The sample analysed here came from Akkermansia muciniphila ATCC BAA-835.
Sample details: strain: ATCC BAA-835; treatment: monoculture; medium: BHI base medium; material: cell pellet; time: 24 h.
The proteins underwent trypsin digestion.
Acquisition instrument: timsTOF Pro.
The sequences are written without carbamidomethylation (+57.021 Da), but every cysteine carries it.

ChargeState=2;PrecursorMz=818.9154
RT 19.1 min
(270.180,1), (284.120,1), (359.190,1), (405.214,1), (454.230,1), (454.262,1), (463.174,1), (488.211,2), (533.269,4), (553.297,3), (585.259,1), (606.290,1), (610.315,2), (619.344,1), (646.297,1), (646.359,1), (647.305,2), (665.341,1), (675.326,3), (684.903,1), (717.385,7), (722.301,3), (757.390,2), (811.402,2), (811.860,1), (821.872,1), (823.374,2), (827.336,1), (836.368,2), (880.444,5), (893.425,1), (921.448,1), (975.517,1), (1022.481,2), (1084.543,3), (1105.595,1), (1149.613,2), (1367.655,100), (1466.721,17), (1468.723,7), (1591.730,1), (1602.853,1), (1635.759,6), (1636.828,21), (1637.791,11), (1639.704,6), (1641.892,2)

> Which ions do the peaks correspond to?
[(405.214, "y3 +TER"), (533.269, "y4 +Q"), (646.359, "y5 +L"), (717.385, "y6 +A"), (880.444, "y7 +Y"), (1084.543, "y9 +GF"), (1367.655, "y12 +PDA"), (1466.721, "y13 +V"), (270.180, "b3 +VAV"), (553.297, "b6 +PDA"), (610.315, "b7 +G"), (757.390, "b8 +F"), (675.326, "y12-H2O++"), (1636.828, "parent"), (488.211, "int(PDAGF)")]

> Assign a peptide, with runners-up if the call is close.
VAVPDAGFYALQTER
Est. probability: 0.99

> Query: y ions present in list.
y3, y4, y5, y6, y7, y9, y12 and y13.

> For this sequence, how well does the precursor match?
The theoretical value, m/z 818.9201, yields a relative error of -5.8 ppm.

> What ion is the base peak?
The ion observed at m/z 1367.655 is y12. It represents the last 12 residues (PDAGFYALQTER), charge 1+.